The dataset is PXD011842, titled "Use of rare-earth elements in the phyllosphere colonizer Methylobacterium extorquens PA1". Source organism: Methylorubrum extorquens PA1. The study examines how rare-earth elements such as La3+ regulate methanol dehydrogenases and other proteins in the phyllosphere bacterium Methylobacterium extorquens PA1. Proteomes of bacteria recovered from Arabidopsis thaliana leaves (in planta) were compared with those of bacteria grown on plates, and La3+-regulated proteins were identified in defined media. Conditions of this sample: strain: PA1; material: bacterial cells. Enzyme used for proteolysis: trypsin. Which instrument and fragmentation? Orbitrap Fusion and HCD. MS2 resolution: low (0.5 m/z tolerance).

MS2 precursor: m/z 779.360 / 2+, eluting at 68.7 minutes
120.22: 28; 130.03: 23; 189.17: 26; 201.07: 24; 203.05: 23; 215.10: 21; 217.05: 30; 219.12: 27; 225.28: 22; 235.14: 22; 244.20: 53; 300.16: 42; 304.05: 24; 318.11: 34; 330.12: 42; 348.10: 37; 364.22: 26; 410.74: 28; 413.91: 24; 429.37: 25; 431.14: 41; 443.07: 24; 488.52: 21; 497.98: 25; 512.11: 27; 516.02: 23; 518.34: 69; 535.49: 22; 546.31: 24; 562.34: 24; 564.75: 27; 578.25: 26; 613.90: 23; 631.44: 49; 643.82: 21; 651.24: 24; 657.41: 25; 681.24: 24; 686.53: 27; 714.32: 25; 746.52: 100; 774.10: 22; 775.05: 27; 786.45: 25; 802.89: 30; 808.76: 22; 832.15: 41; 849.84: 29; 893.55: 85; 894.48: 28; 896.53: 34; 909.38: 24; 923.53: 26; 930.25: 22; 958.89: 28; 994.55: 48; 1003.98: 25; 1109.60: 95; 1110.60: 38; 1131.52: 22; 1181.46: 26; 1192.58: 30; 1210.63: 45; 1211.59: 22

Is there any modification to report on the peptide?
No reportable modification.

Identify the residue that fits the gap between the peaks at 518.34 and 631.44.
The distance between the peaks is 113.10, which fits the residue mass of leucine or isoleucine (L/I), 113.08.

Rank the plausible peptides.
MSETDTFDLTLER
Probability correct: 99%
Next best: nothing close

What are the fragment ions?
746.52 = y6; 1109.60 = y9; 893.55 = y7; 518.34 = y4; 631.44 = y5; 994.55 = y8; 1210.63 = y10; 330.12 = b3-H2O; 431.14 = b4-H2O; 1110.60 = y9 13C; 348.10 = b3; 894.48 = y7 13C; 120.22 = F immonium; 219.12 = b2; 497.98 = y8++; 201.07 = b2-H2O; 546.31 = b5-H2O or y9-H2O++; 909.38 = b8-H2O; 1211.59 = y10 13C

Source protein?
Uncharacterized protein (KEC54_12935, A0AAX3WPG5), residues 1 to 13; number of other genes with the same peptide: 1.

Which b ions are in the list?
b2 and b3.

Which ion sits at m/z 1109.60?
m/z 1109.60 is labelled y9, which refers to the last 9 residues (DTFDLTLER), charge 1+.

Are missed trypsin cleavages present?
No missed cleavages.